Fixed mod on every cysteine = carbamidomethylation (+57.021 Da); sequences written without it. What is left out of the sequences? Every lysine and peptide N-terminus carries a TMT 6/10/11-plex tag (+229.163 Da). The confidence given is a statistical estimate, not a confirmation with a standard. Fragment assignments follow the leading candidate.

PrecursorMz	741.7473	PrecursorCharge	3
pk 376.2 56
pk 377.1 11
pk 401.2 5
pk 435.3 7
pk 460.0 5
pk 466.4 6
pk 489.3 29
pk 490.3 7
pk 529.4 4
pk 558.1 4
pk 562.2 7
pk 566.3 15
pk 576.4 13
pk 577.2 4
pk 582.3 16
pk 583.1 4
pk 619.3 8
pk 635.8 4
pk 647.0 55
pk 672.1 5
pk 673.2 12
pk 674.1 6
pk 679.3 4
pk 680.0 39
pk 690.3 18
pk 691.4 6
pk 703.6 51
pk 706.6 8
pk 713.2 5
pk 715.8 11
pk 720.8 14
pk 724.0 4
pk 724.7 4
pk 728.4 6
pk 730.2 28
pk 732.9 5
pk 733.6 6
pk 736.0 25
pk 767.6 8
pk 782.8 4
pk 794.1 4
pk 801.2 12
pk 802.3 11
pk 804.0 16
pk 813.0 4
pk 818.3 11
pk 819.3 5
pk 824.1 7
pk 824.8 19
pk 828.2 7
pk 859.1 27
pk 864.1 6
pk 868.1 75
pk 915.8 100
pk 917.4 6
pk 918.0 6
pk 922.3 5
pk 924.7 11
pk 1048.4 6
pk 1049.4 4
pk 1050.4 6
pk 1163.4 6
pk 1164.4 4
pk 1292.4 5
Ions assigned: 376.2 [y1], 489.3 [y2], 576.4 [y3], 690.3 [y4], 818.3 [y5], 715.8 [y10 2+], 680.0 [b4], 922.3 [b6], 1050.4 [b7], 582.3 [b8 2+], 1292.4 [b9], 647.0 [b9 2+], 703.6 [b10 2+], 824.8 [b12 2+], 868.1 [b13 2+], 924.7 [b14 2+], 673.2 [y4-NH3], 801.2 [y5-NH3], 859.1 [b13-H2O 2+], 736.0 [p-H2O 3+], 490.3 [y2 M+1], 577.2 [y3 M+1], 674.1 [y4-NH3 M+1], 691.4 [y4 M+1], 819.3 [y5 M+1]
Peptide call: FSSELEQIELQNSIK
Est. probability: 0.99
Mods: only the fixed ones
Elemental formula: C93[13C]8H165N21[15N]2O32
Calculated mass: 2222.2200 Da
Precursor error: +0.0 ppm
Bond coverage: 11 of 14
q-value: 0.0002
Source protein: Translation machinery-associated protein 16 (Tma16, Q9CR02)
Species: Mus musculus
Precursor neutral mass: 2222.220 Da

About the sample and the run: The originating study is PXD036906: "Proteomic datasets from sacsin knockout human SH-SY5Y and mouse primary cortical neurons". The sample derives from Mus musculus. Proteolysis was carried out with trypsin. Ions fragmented via CID. Fragment tolerance: 0.5 m/z.